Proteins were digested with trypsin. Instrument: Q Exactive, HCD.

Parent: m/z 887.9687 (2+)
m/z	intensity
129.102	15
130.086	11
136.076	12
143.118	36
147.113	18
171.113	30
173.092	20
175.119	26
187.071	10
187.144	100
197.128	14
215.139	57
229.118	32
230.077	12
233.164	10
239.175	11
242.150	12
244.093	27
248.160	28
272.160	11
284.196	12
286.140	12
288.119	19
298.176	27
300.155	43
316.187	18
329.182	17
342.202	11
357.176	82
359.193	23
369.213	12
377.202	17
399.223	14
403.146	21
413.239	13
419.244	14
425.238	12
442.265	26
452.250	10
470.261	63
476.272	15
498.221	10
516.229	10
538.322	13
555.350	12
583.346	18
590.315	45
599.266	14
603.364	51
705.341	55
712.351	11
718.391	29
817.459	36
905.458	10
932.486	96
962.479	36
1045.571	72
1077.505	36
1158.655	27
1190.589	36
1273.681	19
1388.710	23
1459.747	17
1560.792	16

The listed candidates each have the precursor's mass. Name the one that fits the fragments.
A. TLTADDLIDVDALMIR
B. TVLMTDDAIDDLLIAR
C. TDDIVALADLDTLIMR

Which one? A, TLTADDLIDVDALMIR. Ion types: b and y; matched: 14 for A, 1 for B and 2 for C.

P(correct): 99%
Labelled peaks: 173.092 (internal TA), 175.119 (y1), 187.071 (internal AD), 187.144 (a2), 197.128 (b2-H2O), 215.139 (b2), 229.118 (internal DL), 286.140 (internal VDA), 288.119 (internal TAD), 298.176 (b3-H2O), 300.155 (internal DAL), 316.187 (b3), 342.202 (internal DLI), 369.213 (b4-H2O), 399.223 (internal VDAL), 403.146 (internal TADD), 419.244 (y3), 599.266 (b6-H2O), 603.364 (y5), 712.351 (b7-H2O), 718.391 (y6), 817.459 (y7), 932.486 (y8), 1045.571 (y9), 1158.655 (y10), 1273.681 (y11), 1388.710 (y12), 1459.747 (y13), 1560.792 (y14)